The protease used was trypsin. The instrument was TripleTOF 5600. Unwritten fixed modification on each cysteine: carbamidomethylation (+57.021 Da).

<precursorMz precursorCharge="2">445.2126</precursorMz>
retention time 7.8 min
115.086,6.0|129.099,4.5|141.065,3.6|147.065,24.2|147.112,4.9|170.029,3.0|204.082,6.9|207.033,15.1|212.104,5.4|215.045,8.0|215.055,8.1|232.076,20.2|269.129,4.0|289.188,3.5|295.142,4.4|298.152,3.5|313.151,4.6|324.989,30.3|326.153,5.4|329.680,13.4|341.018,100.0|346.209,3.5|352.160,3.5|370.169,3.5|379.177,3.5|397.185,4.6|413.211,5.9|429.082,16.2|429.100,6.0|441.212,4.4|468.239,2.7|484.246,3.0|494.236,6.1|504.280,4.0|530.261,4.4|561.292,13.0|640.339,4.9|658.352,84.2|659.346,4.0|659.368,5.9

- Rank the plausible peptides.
  ACPGGTGAAK, very high, 99%

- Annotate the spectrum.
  [(658.352, "y8"), (232.076, "b2"), (329.680, "y8²⁺"), (204.082, "a2"), (212.104, "PGG internal"), (147.112, "y1"), (640.339, "y8-H2O"), (313.151, "PGGT internal"), (129.099, "y1-H2O"), (441.212, "PGGTGA internal"), (659.346, "y8+i"), (504.280, "y6"), (289.188, "y3"), (346.209, "y4"), (370.169, "PGGTG internal")]

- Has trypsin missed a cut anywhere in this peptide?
  None.

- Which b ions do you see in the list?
  b2.

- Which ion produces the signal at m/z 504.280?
  The peak at m/z 504.280 is y6: the last 6 residues (GTGAAK), charge 1+.